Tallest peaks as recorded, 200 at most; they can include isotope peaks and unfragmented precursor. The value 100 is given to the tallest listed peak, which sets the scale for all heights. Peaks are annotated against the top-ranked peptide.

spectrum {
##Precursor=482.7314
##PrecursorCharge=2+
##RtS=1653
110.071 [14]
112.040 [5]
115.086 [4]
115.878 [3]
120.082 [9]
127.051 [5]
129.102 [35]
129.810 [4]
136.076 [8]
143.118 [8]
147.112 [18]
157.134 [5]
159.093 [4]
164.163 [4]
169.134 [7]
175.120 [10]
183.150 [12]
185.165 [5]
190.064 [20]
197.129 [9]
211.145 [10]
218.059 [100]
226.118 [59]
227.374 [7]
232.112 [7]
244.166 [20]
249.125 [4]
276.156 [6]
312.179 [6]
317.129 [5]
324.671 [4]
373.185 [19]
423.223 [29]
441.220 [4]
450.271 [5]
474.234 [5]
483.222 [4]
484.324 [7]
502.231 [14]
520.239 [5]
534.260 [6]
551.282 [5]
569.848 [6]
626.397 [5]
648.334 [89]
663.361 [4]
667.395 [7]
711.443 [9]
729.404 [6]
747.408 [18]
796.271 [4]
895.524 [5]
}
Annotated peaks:
m/z 120.082: imm. F
m/z 129.102: y1-H2O
m/z 147.112: y1
m/z 169.134: int VP-CO
m/z 190.064: a2
m/z 197.129: int VP
m/z 218.059: b2
m/z 226.118: int PQ
m/z 276.156: y2
m/z 317.129: b3
m/z 324.671: y5++
m/z 373.185: int PQF
m/z 423.223: y3
m/z 502.231: int PQFE
m/z 534.260: y4-NH3
m/z 551.282: y4
m/z 648.334: y5
m/z 747.408: y6
Assignment: GC[Carbamidomethyl]VPQFEK
How sure: 99%
Modifications: carbamidomethylation on C2; Molecular formula: C42H65N11O13S; Matched intensity: 67%; Bonds covered: 6 of 7; Protein: Tetraspanin-5 (TSPAN5, P62079); Location: 220-227; Taxon: Homo sapiens

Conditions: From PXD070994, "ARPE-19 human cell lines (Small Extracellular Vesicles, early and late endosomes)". Material from Homo sapiens was analysed. Conditions of this sample: strain: ARPE-19; material: small extracellular vesicles. Proteolysis: trypsin. Spectra were acquired on Q Exactive HF.